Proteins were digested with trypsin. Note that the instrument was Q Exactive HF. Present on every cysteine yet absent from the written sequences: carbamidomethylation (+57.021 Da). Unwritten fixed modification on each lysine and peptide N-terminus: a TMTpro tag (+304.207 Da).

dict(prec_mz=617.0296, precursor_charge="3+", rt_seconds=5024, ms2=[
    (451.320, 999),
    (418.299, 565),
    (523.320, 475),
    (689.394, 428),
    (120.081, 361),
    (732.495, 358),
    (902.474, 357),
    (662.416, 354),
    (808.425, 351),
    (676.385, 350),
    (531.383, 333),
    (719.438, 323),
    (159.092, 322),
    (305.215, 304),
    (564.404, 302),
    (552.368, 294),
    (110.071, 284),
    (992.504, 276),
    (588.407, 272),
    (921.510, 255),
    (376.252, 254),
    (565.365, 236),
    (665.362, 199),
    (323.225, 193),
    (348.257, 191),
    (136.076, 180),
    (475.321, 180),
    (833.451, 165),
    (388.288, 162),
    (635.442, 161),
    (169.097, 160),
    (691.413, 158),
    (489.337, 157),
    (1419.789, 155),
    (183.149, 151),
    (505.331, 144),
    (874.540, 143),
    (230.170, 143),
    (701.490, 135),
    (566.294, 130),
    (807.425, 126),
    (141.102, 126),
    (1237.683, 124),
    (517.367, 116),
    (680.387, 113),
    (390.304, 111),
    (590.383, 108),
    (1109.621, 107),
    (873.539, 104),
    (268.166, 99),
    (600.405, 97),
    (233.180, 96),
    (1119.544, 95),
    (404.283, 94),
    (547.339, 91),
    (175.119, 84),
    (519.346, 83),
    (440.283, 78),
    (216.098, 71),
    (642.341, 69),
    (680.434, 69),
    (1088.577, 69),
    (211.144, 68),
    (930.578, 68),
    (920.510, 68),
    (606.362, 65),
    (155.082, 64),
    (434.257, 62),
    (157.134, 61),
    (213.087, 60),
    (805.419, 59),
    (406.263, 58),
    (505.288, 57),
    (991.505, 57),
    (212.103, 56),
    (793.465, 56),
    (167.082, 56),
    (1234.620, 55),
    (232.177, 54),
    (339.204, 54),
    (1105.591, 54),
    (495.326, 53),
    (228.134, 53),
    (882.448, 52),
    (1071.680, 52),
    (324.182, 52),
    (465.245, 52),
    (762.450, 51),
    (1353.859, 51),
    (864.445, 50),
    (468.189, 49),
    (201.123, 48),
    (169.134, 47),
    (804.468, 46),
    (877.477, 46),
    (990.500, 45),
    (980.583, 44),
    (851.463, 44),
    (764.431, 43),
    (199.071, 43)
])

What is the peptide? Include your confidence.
{"IEEMLPLGPNK": 0.99}

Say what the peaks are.
451.320	y1
565.365	y2
662.416	y3
719.438	y4
418.299	b1
547.339	b2
676.385	b3
807.425	b4
920.510	b5
390.304	a1
519.346	a2
268.166	PLG internal
305.215	tag ion